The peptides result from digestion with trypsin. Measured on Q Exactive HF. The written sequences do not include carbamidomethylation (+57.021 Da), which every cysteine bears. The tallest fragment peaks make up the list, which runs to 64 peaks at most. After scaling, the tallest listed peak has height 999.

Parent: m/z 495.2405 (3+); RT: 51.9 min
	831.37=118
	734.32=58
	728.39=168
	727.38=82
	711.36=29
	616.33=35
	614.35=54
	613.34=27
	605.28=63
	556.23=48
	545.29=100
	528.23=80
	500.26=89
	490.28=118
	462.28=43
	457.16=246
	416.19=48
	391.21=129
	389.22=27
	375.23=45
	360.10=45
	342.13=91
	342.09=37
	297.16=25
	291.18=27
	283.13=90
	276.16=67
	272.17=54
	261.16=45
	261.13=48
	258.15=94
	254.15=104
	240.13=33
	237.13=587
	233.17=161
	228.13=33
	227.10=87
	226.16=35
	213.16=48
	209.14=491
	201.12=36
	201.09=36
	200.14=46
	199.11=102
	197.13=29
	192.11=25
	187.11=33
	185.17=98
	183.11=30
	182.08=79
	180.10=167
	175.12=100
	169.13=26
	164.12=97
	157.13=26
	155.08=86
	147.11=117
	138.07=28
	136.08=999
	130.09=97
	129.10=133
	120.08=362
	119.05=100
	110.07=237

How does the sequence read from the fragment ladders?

A neutral mass of 1482.700 Da follows from the precursor at m/z 495.2405 with charge 3+.

y ladder as read from the C-terminus, with water plus a proton (19.018) as the base:
y1 147.11: +128.09 = K
y2 276.16: +129.05 = E
y3 375.23: +99.07 = V
y5 605.28: +230.05 = tentatively D + D
y6 734.32: +129.04 = E
y7 831.37: +97.05 = P
Final y -> MH+: 652.34 = residues left unassigned

b series (read from the N-terminus; start 1.007, a proton):
b2 237.13: +236.12 = a gap that could be H + V
b4 391.21: +154.08 = a gap that could be G + P
b5 490.28: +99.07 = V

b 490.28 plus y 831.37 differs from the neutral mass plus two protons by 163.06 = Y

From these steps alone: [236.12][154.08]VYPE[230.05]VEK.

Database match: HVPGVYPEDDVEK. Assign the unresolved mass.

236.12: HV, 236.127 by calculation
154.08: PG, 154.074 by calculation
230.05: DD, 230.054 by calculation
The peptide's calculated mass is 1482.699 Da.

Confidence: 99%
Peak labels: H immonium 110.07 | y1-H2O 129.10 | y1-NH3 130.09 | Y immonium 136.08 | y1 147.11 | int. PG 155.08 | int. VP-CO 169.13 | int. VP 197.13 | int. PE-CO 199.11 | a2 209.14 | int. PE 227.10 | b2 237.13 | int. VPG 254.15 | y2-H2O 258.15 | y2 276.16 | int. EDD-H2O 342.09 | int. PED 342.13 | int. EDD 360.10 | y3 375.23 | b4 391.21 | y7++ 416.19 | int. PEDD 457.16 | a5 462.28 | b5 490.28 | int. PEDDV 556.23 | y5 605.28 | y6 734.32 | y7 831.37